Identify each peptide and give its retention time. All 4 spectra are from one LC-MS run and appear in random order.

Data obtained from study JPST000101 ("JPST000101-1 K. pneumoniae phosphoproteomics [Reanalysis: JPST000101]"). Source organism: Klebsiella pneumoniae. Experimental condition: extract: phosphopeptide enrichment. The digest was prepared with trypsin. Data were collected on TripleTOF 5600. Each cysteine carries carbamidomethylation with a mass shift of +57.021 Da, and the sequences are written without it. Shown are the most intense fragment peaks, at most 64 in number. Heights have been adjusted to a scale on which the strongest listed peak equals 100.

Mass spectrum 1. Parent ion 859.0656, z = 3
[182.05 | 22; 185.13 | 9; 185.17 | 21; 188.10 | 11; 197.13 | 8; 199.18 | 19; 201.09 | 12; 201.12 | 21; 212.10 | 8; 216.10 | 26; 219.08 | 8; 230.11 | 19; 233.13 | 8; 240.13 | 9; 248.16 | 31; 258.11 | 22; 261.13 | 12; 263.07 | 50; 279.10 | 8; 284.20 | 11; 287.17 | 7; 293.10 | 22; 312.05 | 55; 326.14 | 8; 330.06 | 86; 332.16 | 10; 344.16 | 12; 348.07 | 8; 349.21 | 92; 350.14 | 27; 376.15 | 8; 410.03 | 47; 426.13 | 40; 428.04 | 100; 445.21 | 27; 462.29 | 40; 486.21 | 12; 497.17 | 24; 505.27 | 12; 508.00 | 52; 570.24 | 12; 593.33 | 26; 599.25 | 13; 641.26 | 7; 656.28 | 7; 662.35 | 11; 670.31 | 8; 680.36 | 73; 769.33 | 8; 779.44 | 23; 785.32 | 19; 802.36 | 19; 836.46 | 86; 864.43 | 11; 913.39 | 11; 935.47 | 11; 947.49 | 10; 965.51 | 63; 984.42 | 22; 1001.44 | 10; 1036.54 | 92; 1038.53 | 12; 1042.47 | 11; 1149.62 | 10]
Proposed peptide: NTQTGNWQAYDM(ox)IAEGVSMITTK
P(correct): 0.99
Peak annotations:
y2	248.16
y3	349.21
y4	462.29
y5	593.33
y6	680.36
y7	779.44
y8	836.46
y9	965.51
y10	1036.54
y11	1149.62
b2	216.10
b3	344.16
b4	445.21
b7	802.36
b9	1001.44
y6-H2O	662.35
y9-H2O	947.49
b3-H2O	326.14
b6-NH3	599.25
b7-NH3	785.32
b8-NH3	913.39
b9-NH3	984.42
a2	188.10
internal IA	185.13
internal AE	201.09
internal TQ-H2O	212.10
internal SM	219.08
internal TQ	230.11
internal M(ox)I-CO	233.13
internal AEG	258.11
internal M(ox)I	261.13
internal DM(ox)	263.07
internal YD	279.10
internal M(ox)IA	332.16
internal AYD	350.14
internal DM(ox)I	376.15
internal YDM(ox)	426.13
internal GNWQ	486.21
internal AYDM(ox)	497.17
RT: 67.4 min

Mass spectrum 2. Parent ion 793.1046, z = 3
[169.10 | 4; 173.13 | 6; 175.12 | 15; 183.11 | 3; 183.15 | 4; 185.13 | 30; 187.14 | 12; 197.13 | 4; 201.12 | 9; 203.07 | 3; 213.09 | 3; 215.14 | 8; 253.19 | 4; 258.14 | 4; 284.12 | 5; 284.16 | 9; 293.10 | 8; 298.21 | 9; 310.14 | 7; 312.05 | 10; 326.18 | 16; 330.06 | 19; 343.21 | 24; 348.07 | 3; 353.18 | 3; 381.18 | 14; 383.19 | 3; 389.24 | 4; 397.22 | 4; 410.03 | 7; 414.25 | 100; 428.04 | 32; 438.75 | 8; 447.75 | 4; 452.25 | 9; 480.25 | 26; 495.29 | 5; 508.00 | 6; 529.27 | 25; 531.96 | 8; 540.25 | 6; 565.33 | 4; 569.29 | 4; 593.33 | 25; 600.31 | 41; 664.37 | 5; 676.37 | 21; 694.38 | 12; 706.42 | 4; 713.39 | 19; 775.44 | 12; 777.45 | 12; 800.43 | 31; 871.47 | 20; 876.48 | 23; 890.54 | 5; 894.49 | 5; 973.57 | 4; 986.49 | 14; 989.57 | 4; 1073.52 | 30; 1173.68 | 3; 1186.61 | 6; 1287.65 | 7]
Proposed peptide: IALPPDAVLTVTLSDASLADAPAR
P(correct): 0.98
Peak annotations:
y1	175.12
y3	343.21
y4	414.25
y5	529.27
y6	600.31
y7	713.39
y8	800.43
y9	871.47
y10	986.49
y11	1073.52
y12	1186.61
y13	1287.65
b2	185.13
b3	298.21
b8	777.45
b9	890.54
y3-NH3	326.18
y4-NH3	397.22
b10-H2O	973.57
b12-H2O	1173.68
internal AP	169.10
internal TV-CO	173.13
internal TV-H2O	183.11
internal LT-CO	187.14
internal LT-H2O	197.13
internal TV	201.12
internal SD	203.07
internal PD	213.09
internal LT	215.14
internal PDA	284.12
internal PPD	310.14
internal PPDA	381.18
internal PDAV	383.19
internal PPDAV	480.25
internal PPDAVL	593.33
RT: 69.3 min

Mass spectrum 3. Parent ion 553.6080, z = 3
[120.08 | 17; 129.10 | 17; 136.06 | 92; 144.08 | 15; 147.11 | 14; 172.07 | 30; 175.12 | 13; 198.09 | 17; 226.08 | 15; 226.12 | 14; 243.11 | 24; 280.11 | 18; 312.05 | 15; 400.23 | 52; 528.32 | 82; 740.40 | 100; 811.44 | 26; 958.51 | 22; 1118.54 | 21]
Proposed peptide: NGAQAVCFAPDKPQR
P(correct): 0.99
Peak annotations:
y1	175.12
y3	400.23
y4	528.32
y6	740.40
y7	811.44
y8	958.51
y9	1118.54
b2	172.07
b3	243.11
b3-NH3	226.08
a2	144.08
internal PQ	226.12
imm. F	120.08
RT: 32.8 min

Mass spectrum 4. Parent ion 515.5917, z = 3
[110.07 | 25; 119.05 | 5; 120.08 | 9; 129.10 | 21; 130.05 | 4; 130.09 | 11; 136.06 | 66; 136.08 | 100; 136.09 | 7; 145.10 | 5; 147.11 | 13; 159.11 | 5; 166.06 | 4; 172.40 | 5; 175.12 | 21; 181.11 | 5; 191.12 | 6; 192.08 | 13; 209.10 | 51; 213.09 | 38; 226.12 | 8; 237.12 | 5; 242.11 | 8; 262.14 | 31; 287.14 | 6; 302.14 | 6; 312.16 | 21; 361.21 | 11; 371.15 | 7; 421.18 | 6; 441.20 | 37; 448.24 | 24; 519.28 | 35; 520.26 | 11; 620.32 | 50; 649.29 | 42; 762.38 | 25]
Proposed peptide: AHPDVELYTASVDK
P(correct): 0.99
Peak annotations:
y1	147.11
y2	262.14
y3	361.21
y3^2	181.11
y4	448.24
y5	519.28
y6	620.32
b2	209.10
b4	421.18
b5	520.26
b6	649.29
b7	762.38
y1-H2O	129.10
y1-NH3	130.09
internal PD	213.09
internal SVD	302.14
internal PDV	312.16
internal PDVE	441.20
imm. H	110.07
imm. Y	136.08
RT: 39.0 min